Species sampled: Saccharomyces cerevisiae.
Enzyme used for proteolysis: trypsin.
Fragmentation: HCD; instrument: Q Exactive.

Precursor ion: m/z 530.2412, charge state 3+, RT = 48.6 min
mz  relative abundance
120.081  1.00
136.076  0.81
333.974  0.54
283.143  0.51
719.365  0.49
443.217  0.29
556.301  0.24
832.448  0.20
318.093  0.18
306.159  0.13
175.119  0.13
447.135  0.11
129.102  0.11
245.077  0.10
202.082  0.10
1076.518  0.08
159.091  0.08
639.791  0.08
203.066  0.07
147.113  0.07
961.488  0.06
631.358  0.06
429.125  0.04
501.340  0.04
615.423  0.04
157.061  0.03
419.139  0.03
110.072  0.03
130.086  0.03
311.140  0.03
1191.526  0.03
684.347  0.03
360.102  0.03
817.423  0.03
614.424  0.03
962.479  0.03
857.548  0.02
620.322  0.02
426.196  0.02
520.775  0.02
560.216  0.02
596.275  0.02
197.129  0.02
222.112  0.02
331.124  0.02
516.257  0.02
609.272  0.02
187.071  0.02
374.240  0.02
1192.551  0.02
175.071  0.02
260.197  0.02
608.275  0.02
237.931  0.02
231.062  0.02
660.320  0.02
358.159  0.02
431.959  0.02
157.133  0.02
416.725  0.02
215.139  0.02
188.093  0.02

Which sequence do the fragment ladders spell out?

The precursor sits at m/z 530.2412 with charge 3+, so the neutral mass is 1587.702 Da.

y ladder from the C-terminus, baseline water + proton = 19.018:
y1 175.119: +156.101 = R
y2 306.159: +131.040 = M
y3 443.217: +137.058 = H
y4 556.301: +113.084 = L/I
y5 719.365: +163.064 = Y
y6 832.448: +113.083 = L/I
y7 961.488: +129.040 = E
y8 1076.518: +115.030 = D
Delta (MH+ - last y): 512.19 = a gap of unknown composition

Combined: {512.19}DELYLHMR. These steps give only the mass of each gap. Leu and Ile weigh the same, so both are written L.

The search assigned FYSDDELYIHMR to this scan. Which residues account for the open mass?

- FYSD: calculated 512.191, observed 512.19
Total: 1587.703 Da calculated, 1587.702 Da from the precursor.

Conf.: secure, 99%
Peaks accounted for:
H immonium	110.072
F immonium	120.081
Y immonium	136.076
internal-SD-CO	175.071
y1	175.119
internal-SD	203.066
y3^2	222.112
internal-DD	231.062
internal-DE	245.077
a2	283.143
y2	306.159
b2	311.140
internal-SDD	318.093
internal-DEL	358.159
internal-DDE	360.102
y6^2	416.725
y3	443.217
internal-SDDE	447.135
y4	556.301
y9^2	596.275
y10^2	639.791
y5	719.365
y6	832.448
y7	961.488
y8	1076.518